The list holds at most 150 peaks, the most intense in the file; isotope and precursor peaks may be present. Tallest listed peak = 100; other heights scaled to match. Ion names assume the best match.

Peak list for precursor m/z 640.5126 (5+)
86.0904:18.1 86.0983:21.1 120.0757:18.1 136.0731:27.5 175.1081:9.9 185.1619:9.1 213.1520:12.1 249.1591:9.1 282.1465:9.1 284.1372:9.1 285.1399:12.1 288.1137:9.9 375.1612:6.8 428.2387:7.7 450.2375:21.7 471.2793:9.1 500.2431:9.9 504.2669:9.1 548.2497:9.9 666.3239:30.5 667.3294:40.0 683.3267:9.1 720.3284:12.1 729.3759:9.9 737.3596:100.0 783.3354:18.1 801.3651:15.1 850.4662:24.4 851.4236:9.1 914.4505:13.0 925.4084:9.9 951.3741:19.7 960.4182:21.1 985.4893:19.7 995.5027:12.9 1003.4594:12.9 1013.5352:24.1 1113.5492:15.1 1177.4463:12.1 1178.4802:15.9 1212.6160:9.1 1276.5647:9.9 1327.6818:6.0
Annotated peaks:
- y(3) +FQR, 450.24
- y(5) +SE, 666.32
- y(6) +A, 737.36
- y(10), 1212.62
- b(9), 960.42
- y(6)-NH3, 720.33
- y(8)-H2O, 995.50
- a(2), 185.16
- imm L/I, 86.10
- imm Y, 136.07
Plausible peptides: {"VLSTNTDDNIGGAHFTETLAQYLASEFQR": 0.60}
Observed mass: 3197.527 Da

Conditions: Species of origin: Homo sapiens. The digest was prepared with trypsin. Instrument: TripleTOF 5600.